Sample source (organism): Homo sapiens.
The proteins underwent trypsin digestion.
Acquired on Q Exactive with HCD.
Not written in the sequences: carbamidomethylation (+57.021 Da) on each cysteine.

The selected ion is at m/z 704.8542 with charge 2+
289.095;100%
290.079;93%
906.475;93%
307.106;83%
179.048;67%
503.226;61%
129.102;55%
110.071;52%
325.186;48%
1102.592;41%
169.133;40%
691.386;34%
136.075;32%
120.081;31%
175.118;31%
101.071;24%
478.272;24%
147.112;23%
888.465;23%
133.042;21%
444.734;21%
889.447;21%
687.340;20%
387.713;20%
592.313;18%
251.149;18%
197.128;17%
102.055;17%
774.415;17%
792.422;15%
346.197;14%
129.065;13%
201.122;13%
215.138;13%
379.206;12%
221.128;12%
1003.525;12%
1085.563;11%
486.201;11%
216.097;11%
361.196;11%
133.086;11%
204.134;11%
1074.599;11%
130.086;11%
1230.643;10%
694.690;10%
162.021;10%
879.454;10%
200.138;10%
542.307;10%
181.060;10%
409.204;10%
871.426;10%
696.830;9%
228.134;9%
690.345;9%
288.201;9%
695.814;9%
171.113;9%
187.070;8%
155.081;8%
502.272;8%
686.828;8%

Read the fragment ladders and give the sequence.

Precursor m/z 704.8542 at 2+ works out to 1407.694 Da neutral mass.

y series from the C-terminal end, starting value H2O + H+ (19.018):
y1 179.048: +160.030 = C(+57.02)
y2 307.106: +128.058 = Q
y4 503.226: +196.120 = a gap that fits P + V (order open)
Step from the last y ion to MH+: 905.48 = a stretch that the mass alone does not identify

b series | from N-terminus | start H+ (1.007):
b2 251.149: +250.142 = a gap that fits H + L/I (order open)
b3 379.206: +128.057 = Q
b4 478.272: +99.066 = V
b5 592.313: +114.041 = N
b6 691.386: +99.073 = V
b7 792.422: +101.036 = T
b8 906.475: +114.053 = N
b9 1003.525: +97.050 = P
b10 1102.592: +99.067 = V
b11 1230.643: +128.051 = Q
Difference between MH+ less water and the last b ion: 160.05 = C(+57.02)

Reading, N- to C-terminus: (250.142 Da)QVNVTNPVQC (unresolved stretches are given as masses).

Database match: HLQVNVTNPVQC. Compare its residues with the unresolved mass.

Gap 250.142 -> HL (250.143)
Its calculated mass is 1407.693 Da, and the precursor gives 1407.694.

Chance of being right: 99%
Assigned peaks: 101.07 = immonium Q, 110.07 = immonium H, 133.04 = immonium C(cam), 169.13 = PV-CO internal, 179.05 = y1, 197.13 = PV internal, 200.14 = QV-CO internal, 201.12 = VT internal, 216.10 = TN internal, 228.13 = QV internal, 251.15 = b2, 289.10 = y2-H2O, 290.08 = y2-NH3, 307.11 = y2, 325.19 = PVQ internal, 346.20 = b6²⁺, 361.20 = b3-H2O, 379.21 = b3, 387.71 = b7-H2O²⁺, 444.73 = b8-H2O²⁺, 478.27 = b4, 486.20 = y4-NH3, 502.27 = b9²⁺, 503.23 = y4, 592.31 = b5, 691.39 = b6, 774.42 = b7-H2O, 792.42 = b7, 888.47 = b8-H2O, 889.45 = b8-NH3, 906.48 = b8, 1003.53 = b9, 1074.60 = a10, 1085.56 = b10-NH3, 1102.59 = b10, 1230.64 = b11